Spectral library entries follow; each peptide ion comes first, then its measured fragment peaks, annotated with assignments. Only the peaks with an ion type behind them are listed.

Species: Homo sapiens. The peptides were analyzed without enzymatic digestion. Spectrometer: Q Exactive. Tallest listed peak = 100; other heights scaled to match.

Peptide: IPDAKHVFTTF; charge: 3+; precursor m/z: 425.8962
166.0861[100] (y1)
183.1493[6] (a2)
211.1442[5] (b2)
249.1227[9] (y2-H2O)
267.1340[19] (y2)
284.1248[6] (internal PDA)
326.1717[3] (b3)
381.2191[3] (b7++)
412.2194[6] (internal PDAK)
467.2435[5] (y8-NH3++)
505.2815[4] (b9++)
549.2816[3] (internal PDAKH)
644.3569[4] (b6-H2O)
648.3471[18] (internal PDAKHV)
751.3834[4] (y6)
761.4294[4] (b7)
908.4978[7] (b8)
991.5387[9] (b9-H2O)
1065.5352[3] (y9)
1092.5874[7] (b10-H2O)
1144.5713[4] (y10-H2O)
1162.5876[23] (y10)
Match probability: 0.99

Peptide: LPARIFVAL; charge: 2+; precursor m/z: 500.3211
120.0784[4] (imm. F)
132.1019[95] (y1)
183.1491[4] (a2)
203.1389[36] (y2)
438.2809[7] (b4)
551.3671[7] (b5)
585.3500[24] (internal PARIF)
670.4396[31] (a6)
684.4180[59] (internal PARIFV)
698.4336[69] (b6)
769.5077[70] (a7)
789.4974[30] (y7)
797.5024[100] (b7)
886.5490[86] (y8)
Match probability: 0.99

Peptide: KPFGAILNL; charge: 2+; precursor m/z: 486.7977
120.0797[11] (imm. F)
132.1018[32] (y1)
226.1540[9] (b2)
228.1335[10] (y2-H2O)
229.1172[14] (y2-NH3)
242.1511[5] (internal GAI)
246.1448[14] (y2)
373.1851[8] (internal PFGA)
373.2265[5] (b3)
501.2808[19] (b5)
586.3674[6] (a6)
614.3628[100] (b6)
727.4547[57] (b7)
841.4915[24] (b8)
Match probability: 0.99

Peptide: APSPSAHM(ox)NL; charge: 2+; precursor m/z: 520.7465
132.1016[5] (y1)
141.1022[21] (a2)
169.0973[24] (b2)
238.1182[4] (b3-H2O)
256.1291[14] (b3)
436.6980[3] (y8++)
466.2373[3] (y4-CH4SO)
530.2378[8] (y4)
537.2807[2] (y5-CH4SO)
540.2208[4] (internal PSAHM(ox))
601.2720[4] (y5)
624.3066[2] (y6-CH4SO)
648.3102[3] (b7)
654.2625[3] (internal PSAHM(ox)N)
688.3080[6] (y6)
721.3602[19] (y7-CH4SO)
767.3477[3] (y7-H2O)
768.3362[3] (y7-NH3)
785.3596[100] (y7)
808.3943[18] (y8-CH4SO)
854.3768[13] (y8-H2O)
855.3678[3] (y8-NH3)
872.3942[42] (y8)
905.4463[11] (y9-CH4SO)
969.4337[26] (y9)
Match probability: 0.99